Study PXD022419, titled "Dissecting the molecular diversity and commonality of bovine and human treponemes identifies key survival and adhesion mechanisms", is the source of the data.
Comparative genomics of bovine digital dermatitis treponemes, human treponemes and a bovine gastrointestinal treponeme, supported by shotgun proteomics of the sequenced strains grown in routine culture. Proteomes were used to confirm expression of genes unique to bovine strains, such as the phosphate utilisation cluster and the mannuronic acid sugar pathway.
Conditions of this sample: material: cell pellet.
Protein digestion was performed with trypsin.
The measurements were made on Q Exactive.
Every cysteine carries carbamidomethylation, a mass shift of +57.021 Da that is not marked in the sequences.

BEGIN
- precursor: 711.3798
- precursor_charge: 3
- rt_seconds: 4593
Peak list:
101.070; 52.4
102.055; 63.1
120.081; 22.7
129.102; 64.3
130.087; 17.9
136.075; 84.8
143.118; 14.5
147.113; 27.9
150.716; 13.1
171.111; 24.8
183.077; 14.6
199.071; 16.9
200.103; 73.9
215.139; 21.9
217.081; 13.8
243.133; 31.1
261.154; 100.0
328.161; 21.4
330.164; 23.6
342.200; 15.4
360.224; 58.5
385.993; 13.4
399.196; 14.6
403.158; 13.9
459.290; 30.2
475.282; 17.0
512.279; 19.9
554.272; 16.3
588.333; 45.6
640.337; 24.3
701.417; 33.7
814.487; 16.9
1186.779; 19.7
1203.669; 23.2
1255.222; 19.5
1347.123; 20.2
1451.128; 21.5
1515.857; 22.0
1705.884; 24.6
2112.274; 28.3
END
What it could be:
#1 AQQALQYGLESEILEVVNK (0.99)
Modified residues: none
Formula: C94H154N24O32
Theoretical neutral mass: 2131.1161 Da
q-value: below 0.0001
Precursor neutral mass: 2131.118 Da
Order taken from the database: A1-Q2, Y7-E12
Peaks accounted for:
m/z 147.113: y1+
m/z 261.154: y2+
m/z 360.224: y3+
m/z 459.290: y4+
m/z 588.333: y5+
m/z 701.417: y6+
m/z 814.487: y7+
m/z 200.103: b2+
m/z 328.161: b3+
m/z 399.196: b4+
m/z 512.279: b5+
m/z 640.337: b6+
m/z 129.102: y1-H2O+
m/z 130.087: y1-NH3+
m/z 183.077: b2-NH3+
m/z 143.118: int GL-CO
m/z 171.111: int GL
m/z 199.071: int ES-H2O
m/z 215.139: int LE-CO
m/z 217.081: int ES
m/z 243.133: int LE
m/z 330.164: int LES
m/z 342.200: int LEV
m/z 101.070: Q immonium
m/z 102.055: E immonium
m/z 136.075: Y immonium